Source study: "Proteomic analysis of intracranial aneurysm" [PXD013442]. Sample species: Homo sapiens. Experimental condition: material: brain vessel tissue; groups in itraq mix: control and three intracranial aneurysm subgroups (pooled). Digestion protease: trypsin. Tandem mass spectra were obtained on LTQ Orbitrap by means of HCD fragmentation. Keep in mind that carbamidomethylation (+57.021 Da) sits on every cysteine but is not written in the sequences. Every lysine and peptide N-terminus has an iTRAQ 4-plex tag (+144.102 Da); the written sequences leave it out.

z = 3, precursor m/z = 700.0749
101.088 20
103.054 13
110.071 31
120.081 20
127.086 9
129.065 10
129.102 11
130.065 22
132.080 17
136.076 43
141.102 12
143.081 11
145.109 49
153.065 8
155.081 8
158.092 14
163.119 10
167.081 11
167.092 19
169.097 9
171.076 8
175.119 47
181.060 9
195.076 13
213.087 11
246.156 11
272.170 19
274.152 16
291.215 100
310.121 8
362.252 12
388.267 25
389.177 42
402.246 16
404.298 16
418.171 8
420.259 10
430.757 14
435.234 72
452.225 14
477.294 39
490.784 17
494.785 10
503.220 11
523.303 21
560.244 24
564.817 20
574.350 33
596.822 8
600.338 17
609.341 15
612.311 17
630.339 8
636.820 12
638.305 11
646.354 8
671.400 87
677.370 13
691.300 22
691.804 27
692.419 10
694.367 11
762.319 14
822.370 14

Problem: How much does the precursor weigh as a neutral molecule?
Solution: It comes to 2097.203 Da, via (m/z − 1.00728) × 3.

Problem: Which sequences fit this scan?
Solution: SSTKPAAGGTAPLPPWK
Confidence: firm, 99%

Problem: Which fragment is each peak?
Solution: 291.215 (y1), 477.294 (y2), 574.350 (y3), 671.400 (y4), 692.419 (b4), 430.757 (b6 2+), 494.785 (b8 2+), 523.303 (b9 2+), 609.341 (b11 2+), 564.817 (b10-H2O 2+), 600.338 (b11-H2O 2+), 145.109 (tag ion)

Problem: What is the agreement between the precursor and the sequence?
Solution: Taking 700.0722 as the calculated m/z, the error equals +3.8 ppm.

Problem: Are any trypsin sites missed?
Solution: None were missed.